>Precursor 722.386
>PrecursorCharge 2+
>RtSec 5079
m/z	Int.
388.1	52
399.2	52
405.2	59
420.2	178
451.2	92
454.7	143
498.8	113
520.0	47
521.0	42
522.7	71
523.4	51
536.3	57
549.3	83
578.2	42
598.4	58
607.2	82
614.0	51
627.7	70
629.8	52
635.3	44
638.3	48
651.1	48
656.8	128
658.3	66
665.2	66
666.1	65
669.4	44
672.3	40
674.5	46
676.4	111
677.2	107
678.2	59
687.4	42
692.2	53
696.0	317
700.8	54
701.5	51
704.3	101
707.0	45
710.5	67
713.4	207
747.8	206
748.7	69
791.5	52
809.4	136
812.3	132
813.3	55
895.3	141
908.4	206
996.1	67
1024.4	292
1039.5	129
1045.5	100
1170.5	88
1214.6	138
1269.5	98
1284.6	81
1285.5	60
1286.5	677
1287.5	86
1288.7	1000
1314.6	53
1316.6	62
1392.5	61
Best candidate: (tmtpro)-DEFLVMMVR (confidence 99%)
Formula: C58[13C]7H107N13[15N]2O17S2
Bonds covered: 7 of 8
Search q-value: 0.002
Protein: Troponin C, slow skeletal and cardiac muscles (TNNC1, P63316)
Organism: Homo sapiens
Measured neutral mass: 1442.757 Da
Residues the ladder does not order: F3-L4
Fragment matches:
- y(3)-NH3, 388.1
- y(3), 405.2
- b(1), 420.2
- y(4), 536.3
- b(2), 549.3
- y(5), 635.3
- precursor-H2O 2+, 713.4
- b(4), 809.4
- y(7), 895.3
- b(5), 908.4
- y(8), 1024.4
- b(6), 1039.5
- b(7), 1170.5
- b(8), 1269.5

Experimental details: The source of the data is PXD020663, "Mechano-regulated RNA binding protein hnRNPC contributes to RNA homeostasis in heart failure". Biological source: Homo sapiens. enzyme=trypsin. MS instrument: Orbitrap Fusion Lumos | fragmentation: CID. Fragment tolerance: 0.5 m/z.